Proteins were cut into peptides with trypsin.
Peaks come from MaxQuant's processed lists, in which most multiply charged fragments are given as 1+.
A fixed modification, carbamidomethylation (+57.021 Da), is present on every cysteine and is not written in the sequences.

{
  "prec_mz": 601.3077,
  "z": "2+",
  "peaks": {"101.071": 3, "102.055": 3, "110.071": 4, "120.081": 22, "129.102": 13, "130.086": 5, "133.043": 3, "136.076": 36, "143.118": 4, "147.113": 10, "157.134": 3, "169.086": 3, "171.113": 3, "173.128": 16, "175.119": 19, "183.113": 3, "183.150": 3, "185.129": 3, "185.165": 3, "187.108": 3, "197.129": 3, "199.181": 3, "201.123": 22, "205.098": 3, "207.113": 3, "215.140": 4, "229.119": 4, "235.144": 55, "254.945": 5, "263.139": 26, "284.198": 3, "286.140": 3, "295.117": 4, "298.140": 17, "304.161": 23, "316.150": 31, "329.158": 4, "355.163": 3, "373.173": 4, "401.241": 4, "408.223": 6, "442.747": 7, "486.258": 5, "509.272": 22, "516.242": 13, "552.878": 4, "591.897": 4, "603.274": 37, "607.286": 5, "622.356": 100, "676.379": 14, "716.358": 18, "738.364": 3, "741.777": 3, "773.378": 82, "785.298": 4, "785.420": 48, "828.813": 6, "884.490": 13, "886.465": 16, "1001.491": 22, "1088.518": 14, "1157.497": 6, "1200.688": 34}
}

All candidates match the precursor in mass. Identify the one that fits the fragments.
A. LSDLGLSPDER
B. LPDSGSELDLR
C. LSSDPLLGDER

Selected: A, LSDLGLSPDER.

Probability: 0.99
Annotation:
| m/z | ion |
|---|---|
| 175.12 | y1 |
| 304.16 | y2 |
| 516.24 | y4 |
| 603.27 | y5 |
| 716.36 | y6 |
| 773.38 | y7 |
| 886.47 | y8 |
| 1001.49 | y9 |
| 1088.52 | y10 |
| 201.12 | b2 |
| 316.15 | b3 |
| 486.26 | b5 |
| 183.11 | b2-H2O |
| 298.14 | b3-H2O |
| 173.13 | a2 |
| 284.20 | internal-LGL |
| 286.14 | internal-DLG |
| 373.17 | internal-SDLG |
| 102.06 | imm(E) |